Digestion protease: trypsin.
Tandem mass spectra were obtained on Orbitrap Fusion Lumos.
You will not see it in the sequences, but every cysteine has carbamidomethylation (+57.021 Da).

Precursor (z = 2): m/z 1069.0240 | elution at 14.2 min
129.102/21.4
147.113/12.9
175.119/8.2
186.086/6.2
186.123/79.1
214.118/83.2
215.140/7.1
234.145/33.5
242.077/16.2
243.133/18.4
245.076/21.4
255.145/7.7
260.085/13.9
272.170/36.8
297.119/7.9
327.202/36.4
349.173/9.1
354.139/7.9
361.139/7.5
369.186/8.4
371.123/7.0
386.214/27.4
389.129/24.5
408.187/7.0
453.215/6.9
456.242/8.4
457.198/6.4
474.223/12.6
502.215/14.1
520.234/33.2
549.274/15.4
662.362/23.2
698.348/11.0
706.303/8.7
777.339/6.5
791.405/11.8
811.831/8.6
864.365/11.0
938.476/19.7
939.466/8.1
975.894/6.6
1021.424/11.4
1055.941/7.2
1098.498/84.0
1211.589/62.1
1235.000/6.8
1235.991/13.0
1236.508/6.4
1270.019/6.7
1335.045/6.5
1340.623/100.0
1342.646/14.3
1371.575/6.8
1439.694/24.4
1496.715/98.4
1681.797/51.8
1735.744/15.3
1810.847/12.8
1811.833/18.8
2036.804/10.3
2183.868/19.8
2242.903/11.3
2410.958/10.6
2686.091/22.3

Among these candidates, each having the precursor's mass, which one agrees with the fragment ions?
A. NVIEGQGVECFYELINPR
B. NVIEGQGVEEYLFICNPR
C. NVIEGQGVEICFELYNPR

Answer: C
Tally of matched b and y ions: 13 for A, 13 for B and 18 for C.

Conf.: 99%
Labelled peaks:
175.119  y1
186.086  int. GQ
186.123  a2
214.118  b2
215.140  int. IE-CO
243.133  int. IE
255.145  y2-NH3
272.170  y2
327.202  b3
369.186  y3-NH3
386.214  y3
456.242  b4
549.274  y4
662.362  y5
698.348  b7
791.405  y6
938.476  y7
1098.498  y8
1211.589  y9
1340.623  y10
1439.694  y11
1496.715  y12
1681.797  y14
1810.847  y15